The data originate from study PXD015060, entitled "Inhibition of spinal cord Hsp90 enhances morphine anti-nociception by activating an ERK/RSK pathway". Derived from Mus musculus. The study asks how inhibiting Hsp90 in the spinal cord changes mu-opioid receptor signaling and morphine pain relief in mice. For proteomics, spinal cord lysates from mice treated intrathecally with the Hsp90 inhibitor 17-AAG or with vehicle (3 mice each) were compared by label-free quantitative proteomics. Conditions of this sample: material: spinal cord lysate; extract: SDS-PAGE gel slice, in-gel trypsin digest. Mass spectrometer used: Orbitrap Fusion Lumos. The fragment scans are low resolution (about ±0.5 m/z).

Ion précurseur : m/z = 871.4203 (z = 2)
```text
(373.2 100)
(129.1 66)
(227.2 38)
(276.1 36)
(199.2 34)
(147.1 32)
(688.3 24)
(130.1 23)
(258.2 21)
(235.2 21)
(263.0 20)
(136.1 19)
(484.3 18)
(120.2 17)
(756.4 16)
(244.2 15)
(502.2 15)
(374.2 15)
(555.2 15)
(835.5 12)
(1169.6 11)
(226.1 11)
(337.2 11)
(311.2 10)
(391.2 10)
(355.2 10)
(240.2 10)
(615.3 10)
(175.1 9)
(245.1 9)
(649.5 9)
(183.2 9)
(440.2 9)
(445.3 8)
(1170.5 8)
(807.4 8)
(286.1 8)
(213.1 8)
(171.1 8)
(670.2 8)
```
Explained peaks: y1 +K (147.1) | y2 +E (276.1) | y3 +P (373.2) | y4 +E (502.2) | y5 +L (615.3) | y9 (1169.6) | y10^2 +K (649.5) | b2 +(-17.03)-QS (199.2) | b4 +VF (445.3) | b6 +KD (688.3) | b7 +F (835.5) | y1-18 (129.1) | y2-18 (258.2) | y3-18 (355.2) | y4-18 (484.3) | b6-18 (670.2) | a2 (171.1) | immonium F (120.2) | immonium Y (136.1) | y3+i (374.2) | y9+i (1170.5)
Leading candidate: (-17.03)-QSVFKDFYELEPEK (confident, 99%)
Molecular formula: C82H116N16O26
Mass error: +0.8 ppm
Cleavages seen: 10 of 13
Protein: Glycogen phosphorylase, brain form (Pygb, Q8CI94)
Position in protein: 466-479
Organism: Mus musculus